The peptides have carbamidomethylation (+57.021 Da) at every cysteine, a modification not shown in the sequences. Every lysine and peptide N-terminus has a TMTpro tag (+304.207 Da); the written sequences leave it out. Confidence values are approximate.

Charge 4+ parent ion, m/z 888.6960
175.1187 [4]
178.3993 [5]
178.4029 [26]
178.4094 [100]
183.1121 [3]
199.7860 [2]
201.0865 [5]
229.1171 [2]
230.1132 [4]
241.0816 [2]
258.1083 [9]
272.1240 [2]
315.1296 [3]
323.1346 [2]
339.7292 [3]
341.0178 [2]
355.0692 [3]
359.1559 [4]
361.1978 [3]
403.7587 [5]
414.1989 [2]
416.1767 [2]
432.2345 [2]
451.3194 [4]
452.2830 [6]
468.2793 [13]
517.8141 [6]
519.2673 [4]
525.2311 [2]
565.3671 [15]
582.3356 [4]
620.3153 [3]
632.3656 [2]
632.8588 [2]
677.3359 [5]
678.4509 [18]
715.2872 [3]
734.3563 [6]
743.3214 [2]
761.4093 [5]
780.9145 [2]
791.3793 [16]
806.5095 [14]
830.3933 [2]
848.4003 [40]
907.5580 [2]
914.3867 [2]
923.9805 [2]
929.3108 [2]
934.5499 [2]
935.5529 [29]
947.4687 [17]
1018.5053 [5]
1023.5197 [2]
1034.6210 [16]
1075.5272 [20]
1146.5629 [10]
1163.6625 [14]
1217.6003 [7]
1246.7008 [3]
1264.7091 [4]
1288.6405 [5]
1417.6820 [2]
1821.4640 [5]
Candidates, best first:
1. FLLQEVETQEGLGDAEAEAAAGAVGGGGTSAWR (99%)
Monoisotopic mass: 3550.7501 Da | Error: +1.4 ppm | Matched intensity: 58% | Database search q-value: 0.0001 | From protein: Zinc finger CCCH-type antiviral protein 1-like (ZC3HAV1L, Q96H79) | Protein's organism: Homo sapiens | Order taken from the database: Q9-A17
Fragment ions: y1 (175.1187), y2 (361.1978), y3 (432.2345), y4 (519.2673), y5 (620.3153), y6 (677.3359), y7 (734.3563), y8 (791.3793), y9 (848.4003), y10 (947.4687), y11 (1018.5053), y12 (1075.5272), y13 (1146.5629), y14 (1217.6003), y15 (1288.6405), y16 (1417.6820), b1 (452.2830), b2 (565.3671), b3 (678.4509), b4 (806.5095), b5 (935.5529), b6 (1034.6210), b7 (1163.6625), b8 (1264.7091), y9-H2O (830.3933), b8-H2O (1246.7008), a5 (907.5580), int. AE (201.0865), int. EV (229.1171), int. TQ (230.1132), int. QE (258.1083), int. AEA (272.1240), int. QEG (315.1296), int. ETQ (359.1559), int. TQEG (416.1767)

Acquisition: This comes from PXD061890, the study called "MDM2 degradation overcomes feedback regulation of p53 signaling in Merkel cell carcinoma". Organism(s): Homo sapiens. The proteins were cleaved with trypsin. Precursors were fragmented using HCD; instrument: Orbitrap Fusion Lumos.